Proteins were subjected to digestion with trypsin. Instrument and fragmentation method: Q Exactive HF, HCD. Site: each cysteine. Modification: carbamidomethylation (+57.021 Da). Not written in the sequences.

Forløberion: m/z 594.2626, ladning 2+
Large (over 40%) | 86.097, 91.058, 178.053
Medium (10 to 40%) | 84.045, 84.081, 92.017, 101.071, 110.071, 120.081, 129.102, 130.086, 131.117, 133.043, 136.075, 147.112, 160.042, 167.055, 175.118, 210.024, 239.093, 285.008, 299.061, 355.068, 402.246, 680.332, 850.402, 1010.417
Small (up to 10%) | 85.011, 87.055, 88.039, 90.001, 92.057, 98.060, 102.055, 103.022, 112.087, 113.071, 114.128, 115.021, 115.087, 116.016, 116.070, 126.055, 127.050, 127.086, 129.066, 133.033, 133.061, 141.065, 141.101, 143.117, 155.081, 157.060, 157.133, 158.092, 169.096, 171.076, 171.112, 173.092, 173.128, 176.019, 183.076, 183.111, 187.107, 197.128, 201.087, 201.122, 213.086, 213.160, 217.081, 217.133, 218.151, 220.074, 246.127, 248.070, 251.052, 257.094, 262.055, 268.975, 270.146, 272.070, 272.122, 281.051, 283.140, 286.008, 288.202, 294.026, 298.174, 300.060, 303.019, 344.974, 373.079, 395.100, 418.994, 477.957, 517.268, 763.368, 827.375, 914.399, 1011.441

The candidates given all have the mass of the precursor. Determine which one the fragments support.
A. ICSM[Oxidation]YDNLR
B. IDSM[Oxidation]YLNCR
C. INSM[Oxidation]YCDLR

(A)

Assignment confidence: almost certain
Annotated peaks: 175.118 (y1); 288.202 (y2); 402.246 (y3); 517.268 (y4); 680.332 (y5); 827.375 (y6); 914.399 (y7); 158.092 (y1-NH3); 763.368 (y6-CH4SO); 850.402 (y7-CH4SO); 246.127 (a2); 86.097 (Imm-L/I); 87.055 (Imm-N); 88.039 (Imm-D); 112.087 (Imm-R-NH3); 133.043 (Imm-C(cam)); 136.075 (Imm-Y)